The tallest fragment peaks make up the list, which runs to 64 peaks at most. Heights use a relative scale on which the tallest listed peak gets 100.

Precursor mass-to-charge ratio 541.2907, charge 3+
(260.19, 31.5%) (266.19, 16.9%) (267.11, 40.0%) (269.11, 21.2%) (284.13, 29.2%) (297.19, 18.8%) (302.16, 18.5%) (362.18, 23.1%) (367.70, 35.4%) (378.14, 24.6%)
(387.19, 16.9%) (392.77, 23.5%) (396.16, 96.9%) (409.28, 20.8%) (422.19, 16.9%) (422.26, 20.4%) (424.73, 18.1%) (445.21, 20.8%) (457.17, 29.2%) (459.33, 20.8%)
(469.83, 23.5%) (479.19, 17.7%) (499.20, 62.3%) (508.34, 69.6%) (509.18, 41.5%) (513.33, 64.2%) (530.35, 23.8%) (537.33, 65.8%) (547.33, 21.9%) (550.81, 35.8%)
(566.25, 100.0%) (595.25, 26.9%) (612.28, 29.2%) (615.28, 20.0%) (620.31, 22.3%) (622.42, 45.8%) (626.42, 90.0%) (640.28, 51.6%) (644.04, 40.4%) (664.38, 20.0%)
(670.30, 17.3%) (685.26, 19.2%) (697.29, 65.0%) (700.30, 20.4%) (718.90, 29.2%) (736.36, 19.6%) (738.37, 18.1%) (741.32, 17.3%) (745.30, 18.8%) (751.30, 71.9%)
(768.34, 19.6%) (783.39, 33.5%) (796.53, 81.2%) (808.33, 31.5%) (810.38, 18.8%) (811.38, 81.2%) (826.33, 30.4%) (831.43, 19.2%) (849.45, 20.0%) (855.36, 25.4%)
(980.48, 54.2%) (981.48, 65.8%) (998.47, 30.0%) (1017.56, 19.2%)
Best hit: GEMEEHLGILGPVIK
Posterior probability: 90%
Alternative assignments: n/a
Mods: none | Theoretical neutral mass: 1620.8545 Da | Matched intensity: 14% | Cleavages seen: 4 of 14 | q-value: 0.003
Interpreted peaks: [(513.33, "y5+"), (626.42, "y6+"), (738.37, "b14++"), (796.53, "y8+"), (808.33, "b7-H2O+"), (826.33, "b7+")]

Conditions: The digest was prepared with trypsin. Instrument: timsTOF Pro.